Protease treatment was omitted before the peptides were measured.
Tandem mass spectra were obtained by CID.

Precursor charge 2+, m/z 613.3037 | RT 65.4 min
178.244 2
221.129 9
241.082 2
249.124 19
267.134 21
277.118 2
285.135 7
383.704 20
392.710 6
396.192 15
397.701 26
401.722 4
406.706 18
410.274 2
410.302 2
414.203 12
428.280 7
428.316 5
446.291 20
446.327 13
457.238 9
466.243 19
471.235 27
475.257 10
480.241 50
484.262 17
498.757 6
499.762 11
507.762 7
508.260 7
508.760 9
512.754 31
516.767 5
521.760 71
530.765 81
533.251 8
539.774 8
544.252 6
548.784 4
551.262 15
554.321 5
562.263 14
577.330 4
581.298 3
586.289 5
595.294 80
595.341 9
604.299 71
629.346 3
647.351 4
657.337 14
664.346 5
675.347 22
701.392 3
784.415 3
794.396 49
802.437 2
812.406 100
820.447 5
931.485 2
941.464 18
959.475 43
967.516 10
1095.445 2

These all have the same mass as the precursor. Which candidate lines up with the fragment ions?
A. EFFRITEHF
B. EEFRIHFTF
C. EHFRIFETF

B.

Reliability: almost certain, 99%
Peak annotations: y2 at 267.134; y3 at 414.203; y4 at 551.262; y5 at 664.346; y6 at 820.447; y7 at 967.516; y7 2+ at 484.262; y8 2+ at 548.784; b4 at 562.263; b5 at 675.347; b6 at 812.406; b6 2+ at 406.706; b7 at 959.475; b7 2+ at 480.241; b8 2+ at 530.765; y2-H2O at 249.124; y3-H2O at 396.192; y4-H2O at 533.251; y6-H2O at 802.437; y6-H2O 2+ at 401.722; y7-H2O 2+ at 475.257; y8-H2O 2+ at 539.774; b2-H2O at 241.082; b4-H2O at 544.252; b5-H2O at 657.337; b6-H2O at 794.396; b6-H2O 2+ at 397.701; b7-H2O at 941.464; b7-H2O 2+ at 471.235; b8-H2O 2+ at 521.760; a5 at 647.351; a6 at 784.415; a7 at 931.485; p-H2O 2+ at 604.299; internal EF at 277.118; internal HF at 285.135; internal FRIH at 554.321